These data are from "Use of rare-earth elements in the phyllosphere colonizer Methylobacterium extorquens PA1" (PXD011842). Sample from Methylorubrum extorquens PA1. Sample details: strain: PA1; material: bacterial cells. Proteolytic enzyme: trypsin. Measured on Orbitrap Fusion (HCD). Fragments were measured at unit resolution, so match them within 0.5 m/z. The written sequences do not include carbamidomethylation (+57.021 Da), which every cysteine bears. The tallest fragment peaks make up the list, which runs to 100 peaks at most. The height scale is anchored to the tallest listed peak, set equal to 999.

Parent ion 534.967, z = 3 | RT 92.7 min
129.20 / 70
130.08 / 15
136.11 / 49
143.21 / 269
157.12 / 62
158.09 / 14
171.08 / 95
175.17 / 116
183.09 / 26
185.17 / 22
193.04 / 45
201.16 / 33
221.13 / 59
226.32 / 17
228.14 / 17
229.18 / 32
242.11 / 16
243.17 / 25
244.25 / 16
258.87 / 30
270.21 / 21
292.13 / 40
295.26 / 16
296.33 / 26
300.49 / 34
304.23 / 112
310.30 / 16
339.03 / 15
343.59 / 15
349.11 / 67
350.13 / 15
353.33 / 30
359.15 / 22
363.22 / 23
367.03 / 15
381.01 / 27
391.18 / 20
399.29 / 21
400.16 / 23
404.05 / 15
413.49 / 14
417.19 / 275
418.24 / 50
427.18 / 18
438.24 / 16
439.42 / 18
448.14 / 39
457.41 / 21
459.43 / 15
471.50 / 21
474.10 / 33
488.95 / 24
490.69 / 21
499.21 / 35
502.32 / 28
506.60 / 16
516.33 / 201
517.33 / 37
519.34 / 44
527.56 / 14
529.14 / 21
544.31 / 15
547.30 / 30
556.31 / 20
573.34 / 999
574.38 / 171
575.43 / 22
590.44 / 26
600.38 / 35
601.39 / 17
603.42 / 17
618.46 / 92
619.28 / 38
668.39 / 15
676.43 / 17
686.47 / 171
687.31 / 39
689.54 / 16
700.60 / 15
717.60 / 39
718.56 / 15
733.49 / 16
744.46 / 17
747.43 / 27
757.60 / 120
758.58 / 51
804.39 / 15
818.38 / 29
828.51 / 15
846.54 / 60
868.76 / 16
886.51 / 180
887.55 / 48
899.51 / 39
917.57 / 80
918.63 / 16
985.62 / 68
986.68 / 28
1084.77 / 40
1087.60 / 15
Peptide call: GIGYQVVEALGVLER
Estimated probability: 0.99
PTMs: none
Share of listed intensity explained: 70%
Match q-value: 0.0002
Measured neutral mass: 1601.879 Da
Order taken from the database: G1-I2, G3-Q5
What each peak is: y1 (175.17), y2 (304.23), y3 (417.19), y4 (516.33), y5 (573.34), y6 (686.47), y7 (757.60), y8 (886.51), y9 (985.62), y10 (1084.77), b2 (171.08), b5 (519.34), b6 (618.46), b8 (846.54), b9 (917.57), y1-H2O (157.12), y3-H2O (399.29), b5-NH3 (502.32), b6-H2O (600.38), b9-H2O (899.51), a2 (143.21), imm Y (136.11), y3 13C (418.24), y4 13C (517.33), y5 13C (574.38), b6-H2O 13C (601.39), b6 13C (619.28), y6 13C (687.31), y7 13C (758.58), y8 13C (887.55), b9 13C (918.63), y9 13C (986.68)